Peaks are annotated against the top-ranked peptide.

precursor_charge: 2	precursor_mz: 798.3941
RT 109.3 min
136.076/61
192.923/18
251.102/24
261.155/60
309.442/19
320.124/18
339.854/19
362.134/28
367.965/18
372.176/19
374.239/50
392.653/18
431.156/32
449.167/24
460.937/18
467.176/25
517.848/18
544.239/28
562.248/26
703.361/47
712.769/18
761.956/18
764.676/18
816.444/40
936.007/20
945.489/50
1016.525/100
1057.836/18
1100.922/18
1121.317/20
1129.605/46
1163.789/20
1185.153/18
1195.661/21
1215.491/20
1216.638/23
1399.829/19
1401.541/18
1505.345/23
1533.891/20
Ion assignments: y(10) (1016.525), immonium Y (136.076), y(3) (261.155), y(9) (945.489), y(4) (374.239), y(7) (703.361), y(11) (1129.605), y(8) (816.444), b(3)-H2O (362.134), b(5)-H2O (562.248), b(4) (467.176), internal SY (251.102), b(4)-H2O (449.167), y(12) (1216.638), internal ELE (372.176)
Ranked matches:
#1 ESYSLAELEEALGGK (prob. 99%)
Elemental formula: C69H110N16O27; Backbone bonds with an ion: 8 of 14; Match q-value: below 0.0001; Taxon: Chlamydomonas reinhardtii; Precursor neutral mass: 1594.774 Da; Order not shown by the fragments: E1-Y3, E9-A11, G13-K15

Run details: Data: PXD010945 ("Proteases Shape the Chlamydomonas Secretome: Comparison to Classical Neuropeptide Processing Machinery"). Derived from Chlamydomonas reinhardtii. Sample conditions: material: soluble secretome of mating gametes; extract: SDS-PAGE gel slice, tryptic digest. Proteolysis was carried out with trypsin. The instrument used was Orbitrap Fusion.